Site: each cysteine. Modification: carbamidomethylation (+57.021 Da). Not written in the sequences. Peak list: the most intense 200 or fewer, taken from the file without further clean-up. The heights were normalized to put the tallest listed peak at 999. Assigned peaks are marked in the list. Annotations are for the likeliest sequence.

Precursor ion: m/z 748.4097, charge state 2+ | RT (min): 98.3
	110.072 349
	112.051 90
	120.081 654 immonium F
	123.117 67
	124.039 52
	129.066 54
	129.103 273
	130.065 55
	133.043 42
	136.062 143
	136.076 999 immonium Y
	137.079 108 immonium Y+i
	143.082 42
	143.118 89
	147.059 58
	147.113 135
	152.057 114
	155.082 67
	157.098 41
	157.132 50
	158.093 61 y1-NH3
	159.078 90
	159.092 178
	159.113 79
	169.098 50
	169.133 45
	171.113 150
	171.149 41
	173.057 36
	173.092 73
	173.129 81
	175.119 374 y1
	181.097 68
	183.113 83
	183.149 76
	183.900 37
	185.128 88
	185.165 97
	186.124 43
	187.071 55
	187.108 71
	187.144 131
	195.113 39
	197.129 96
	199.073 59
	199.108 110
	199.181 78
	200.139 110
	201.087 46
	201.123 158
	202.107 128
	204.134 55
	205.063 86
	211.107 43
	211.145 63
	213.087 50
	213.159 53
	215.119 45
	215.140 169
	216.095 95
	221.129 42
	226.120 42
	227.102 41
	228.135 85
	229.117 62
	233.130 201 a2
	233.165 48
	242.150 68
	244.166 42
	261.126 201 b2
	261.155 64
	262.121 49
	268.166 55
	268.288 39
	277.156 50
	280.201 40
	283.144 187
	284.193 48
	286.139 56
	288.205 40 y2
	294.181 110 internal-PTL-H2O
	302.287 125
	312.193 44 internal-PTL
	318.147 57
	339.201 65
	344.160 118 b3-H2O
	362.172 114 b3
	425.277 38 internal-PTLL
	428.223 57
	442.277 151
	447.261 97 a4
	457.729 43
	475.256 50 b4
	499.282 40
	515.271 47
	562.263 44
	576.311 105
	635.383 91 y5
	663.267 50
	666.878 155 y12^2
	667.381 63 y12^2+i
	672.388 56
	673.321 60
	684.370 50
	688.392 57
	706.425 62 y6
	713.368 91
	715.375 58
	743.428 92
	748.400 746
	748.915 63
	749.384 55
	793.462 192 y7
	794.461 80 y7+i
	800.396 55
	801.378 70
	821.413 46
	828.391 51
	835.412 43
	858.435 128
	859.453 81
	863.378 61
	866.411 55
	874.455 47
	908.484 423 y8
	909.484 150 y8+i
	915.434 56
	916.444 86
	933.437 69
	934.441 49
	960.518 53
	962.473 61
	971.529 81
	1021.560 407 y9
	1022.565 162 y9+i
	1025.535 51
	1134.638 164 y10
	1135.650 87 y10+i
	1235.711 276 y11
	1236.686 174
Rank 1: YPTLLDSAFSILR
Match probability: 0.99
Calculated monoisotopic mass: 1494.8082 Da | Share of listed intensity explained: 37% | Stretches of unproven order: F9-I11

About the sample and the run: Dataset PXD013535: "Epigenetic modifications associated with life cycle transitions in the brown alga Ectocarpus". Taxon: Ectocarpus siliculosus. Experimental condition: strain: Ec32; material: histones from isolated nuclei; extract: acid-extracted histones, SDS-PAGE gel band, protease digest. The protein sample was treated with trypsin for digestion. Acquisition details: instrument Q Exactive HF-X, fragmentation HCD.